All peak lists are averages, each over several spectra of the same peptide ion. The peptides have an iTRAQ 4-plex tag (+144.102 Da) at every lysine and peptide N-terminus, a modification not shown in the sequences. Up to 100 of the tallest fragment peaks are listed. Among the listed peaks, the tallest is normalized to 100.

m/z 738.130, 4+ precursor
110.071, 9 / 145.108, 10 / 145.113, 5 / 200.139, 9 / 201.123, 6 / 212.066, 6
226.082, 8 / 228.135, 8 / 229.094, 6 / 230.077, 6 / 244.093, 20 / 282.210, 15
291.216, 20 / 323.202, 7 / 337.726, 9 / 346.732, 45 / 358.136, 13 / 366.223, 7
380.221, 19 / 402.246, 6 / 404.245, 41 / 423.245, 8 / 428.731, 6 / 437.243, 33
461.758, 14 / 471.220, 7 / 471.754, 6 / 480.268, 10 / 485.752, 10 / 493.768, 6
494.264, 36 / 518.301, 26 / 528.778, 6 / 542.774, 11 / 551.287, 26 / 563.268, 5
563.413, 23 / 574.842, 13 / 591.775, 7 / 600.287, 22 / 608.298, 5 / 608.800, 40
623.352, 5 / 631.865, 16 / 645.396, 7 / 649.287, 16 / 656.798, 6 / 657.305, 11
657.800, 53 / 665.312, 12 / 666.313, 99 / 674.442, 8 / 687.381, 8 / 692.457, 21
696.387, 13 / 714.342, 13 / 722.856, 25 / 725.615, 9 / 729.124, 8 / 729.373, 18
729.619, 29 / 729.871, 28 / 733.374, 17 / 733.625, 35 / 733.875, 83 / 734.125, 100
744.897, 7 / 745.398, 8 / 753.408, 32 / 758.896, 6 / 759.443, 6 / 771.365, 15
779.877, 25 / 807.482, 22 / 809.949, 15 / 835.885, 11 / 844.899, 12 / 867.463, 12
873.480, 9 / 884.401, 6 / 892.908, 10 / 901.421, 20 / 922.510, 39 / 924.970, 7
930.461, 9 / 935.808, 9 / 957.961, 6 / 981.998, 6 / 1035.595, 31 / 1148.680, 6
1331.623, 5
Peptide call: NKNNNNNDDINENIIDDEKK, very strong
Chemical formula: C110[13C]12H201N35[15N]4O45
Matched intensity: 83%
Cleavages seen: 17 of 19
Fragment assignments:
| m/z | ion |
|---|---|
| 145.108 | cleaved tag |
| 200.139 | internal IN-CO |
| 226.082 | internal NE-H2O |
| 228.135 | internal IN |
| 229.094 | internal NN |
| 230.077 | internal ND |
| 244.093 | internal NE |
| 282.210 | y2(2+) |
| 291.216 | y1 |
| 323.202 | b3(2+) |
| 337.726 | y3-H2O(2+) |
| 346.732 | y3(2+) |
| 358.136 | internal NEN |
| 380.221 | b4(2+) |
| 402.246 | internal EK |
| 404.245 | y4(2+) |
| 428.731 | b5-NH3(2+) |
| 437.243 | b5(2+) |
| 461.758 | y5(2+) |
| 471.220 | internal INEN |
| 485.752 | b6-NH3(2+) |
| 494.264 | b6(2+) |
| 518.301 | y6(2+) |
| 542.774 | b7-NH3(2+) |
| 551.287 | b7(2+) |
| 563.413 | y2 |
| 574.842 | y7(2+) |
| 600.287 | b8-NH3(2+) |
| 608.800 | b8(2+) |
| 623.352 | y8-NH3(2+) |
| 631.865 | y8(2+) |
| 645.396 | b3 |
| 657.305 | b9-H2O(2+) |
| 657.800 | b9-NH3(2+) |
| 666.313 | b9(2+) |
| 674.442 | y3-H2O |
| 687.381 | y9-H2O(2+) |
| 692.457 | y3 |
| 696.387 | y9(2+) |
| 714.342 | b10-NH3(2+) |
| 722.856 | b10(2+) |
| 733.625 | parent-H2O(4+) |
| 733.875 | parent-NH3(4+) |
| 734.125 | parent-NH3(4+) iso1 |
| 744.897 | y10-NH3(2+) |
| 745.398 | y10-NH3(2+) iso1 |
| 753.408 | y10(2+) |
| 759.443 | b4 |
| 771.365 | b11-NH3(2+) |
| 779.877 | b11(2+) |
| 807.482 | y4 |
| 809.949 | y11(2+) |
| 835.885 | b12-NH3(2+) |
| 867.463 | y12(2+) |
| 873.480 | b5 |
| 892.908 | b13-NH3(2+) |
| 901.421 | b13(2+) |
| 922.510 | y5 |
| 924.970 | y13(2+) |
| 957.961 | b14(2+) |
| 981.998 | y14(2+) |
| 1035.595 | y6 |
| 1148.680 | y7 |
| 1331.623 | b9 |

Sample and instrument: Species sampled: Plasmodium falciparum. Precursors were fragmented using HCD.